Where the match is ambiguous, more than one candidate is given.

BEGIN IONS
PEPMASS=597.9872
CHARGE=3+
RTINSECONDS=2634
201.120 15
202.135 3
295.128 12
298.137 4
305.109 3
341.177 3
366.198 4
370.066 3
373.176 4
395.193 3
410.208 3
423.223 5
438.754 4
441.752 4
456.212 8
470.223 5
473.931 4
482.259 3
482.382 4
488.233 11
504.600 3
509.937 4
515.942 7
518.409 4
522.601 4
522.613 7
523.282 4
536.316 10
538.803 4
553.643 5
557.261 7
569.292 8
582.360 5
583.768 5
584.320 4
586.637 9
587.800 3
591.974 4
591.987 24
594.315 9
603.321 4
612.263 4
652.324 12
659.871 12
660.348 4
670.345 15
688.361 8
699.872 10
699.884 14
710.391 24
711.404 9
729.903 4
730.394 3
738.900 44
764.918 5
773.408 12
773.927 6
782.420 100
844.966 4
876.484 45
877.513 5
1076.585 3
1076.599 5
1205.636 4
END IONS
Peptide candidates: {"DLSGTLESIPDKLKEF": "99%"}
Theoretical neutral mass: 1790.9302 Da
Mass error: +5.3 ppm
Bonds covered: 9 of 15
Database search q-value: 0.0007
Organism: Mus musculus
Precursor neutral mass: 1790.940 Da
Identified fragments: 201.120 is a2, 295.128 is y2, 298.137 is b3-18, 373.176 is b4, 423.223 is y3, 456.212 is b5-18, 538.803 is y9^2+, 569.292 is b6-18, 582.360 is internal PDKLK, 591.974 is prec-18^3+, 594.315 is y10-18^2+, 603.321 is y10^2+, 659.871 is y11^2+, 710.391 is y12^2+, 711.404 is internal PDKLKE, 729.903 is y13-18^2+, 730.394 is y13-17^2+, 738.900 is y13^2+, 773.408 is y14-18^2+, 782.420 is y14^2+, 876.484 is y7, 1076.599 is y9, 1205.636 is y10

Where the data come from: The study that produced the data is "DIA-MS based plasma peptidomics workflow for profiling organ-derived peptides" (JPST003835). Species: Mus musculus. Sample details: material: plasma; extract: endogenous peptide extract. The peptides were analyzed without enzymatic digestion. MS/MS acquired on timsTOF HT.